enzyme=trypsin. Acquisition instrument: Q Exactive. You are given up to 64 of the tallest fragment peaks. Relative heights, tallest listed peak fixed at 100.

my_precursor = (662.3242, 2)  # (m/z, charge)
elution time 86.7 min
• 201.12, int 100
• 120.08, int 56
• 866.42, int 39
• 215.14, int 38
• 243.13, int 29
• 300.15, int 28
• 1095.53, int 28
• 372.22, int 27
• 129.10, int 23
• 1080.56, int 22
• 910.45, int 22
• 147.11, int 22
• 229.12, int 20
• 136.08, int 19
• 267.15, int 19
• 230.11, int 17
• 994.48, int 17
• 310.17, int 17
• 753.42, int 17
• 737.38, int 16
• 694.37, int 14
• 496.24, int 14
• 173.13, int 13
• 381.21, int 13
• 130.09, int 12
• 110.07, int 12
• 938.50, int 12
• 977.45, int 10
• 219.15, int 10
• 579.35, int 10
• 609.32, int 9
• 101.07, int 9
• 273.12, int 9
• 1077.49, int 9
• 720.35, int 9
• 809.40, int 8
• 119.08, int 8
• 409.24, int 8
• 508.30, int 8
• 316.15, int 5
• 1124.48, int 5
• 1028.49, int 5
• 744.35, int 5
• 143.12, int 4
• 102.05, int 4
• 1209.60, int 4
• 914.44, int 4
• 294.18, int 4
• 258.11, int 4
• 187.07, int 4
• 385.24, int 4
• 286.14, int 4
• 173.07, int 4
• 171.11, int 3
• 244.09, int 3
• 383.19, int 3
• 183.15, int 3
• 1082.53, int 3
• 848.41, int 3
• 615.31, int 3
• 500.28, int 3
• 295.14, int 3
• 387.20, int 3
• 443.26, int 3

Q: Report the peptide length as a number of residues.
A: Residue count: 11.

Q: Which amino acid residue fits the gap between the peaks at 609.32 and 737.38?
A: Observed difference: 128.06. Matching residue: glutamine (Q). Residue mass: 128.06.

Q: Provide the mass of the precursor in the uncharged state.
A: Result 1322.634 Da; calc: (m/z − 1.00728) × 2.

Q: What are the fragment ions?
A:
147.11 y1
294.18 y2
381.21 y3
496.24 y4
609.32 y5
737.38 y6
866.42 y7
994.48 y8
1095.53 y9
229.12 b2
129.10 y1-18
130.09 y1-17
720.35 y6-17
848.41 y7-18
977.45 y8-17
201.12 a2
215.14 int. IT
230.11 int. TQ
258.11 int. QE
316.15 int. IDS
101.07 Imm-Q
102.05 Imm-E
120.08 Imm-F

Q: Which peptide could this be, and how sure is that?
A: DITQEQIDSFK (confidence 99%)

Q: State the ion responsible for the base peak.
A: Ion a2 is the peak at m/z 201.12: the first 2 residues (DI), charge 1+, minus CO.

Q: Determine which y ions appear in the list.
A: y1, y2, y3, y4, y5, y6, y7, y8 and y9.

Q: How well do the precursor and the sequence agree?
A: That is an error of -1.2 ppm, since the calculated m/z is 662.3250.

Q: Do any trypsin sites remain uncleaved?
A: There are none.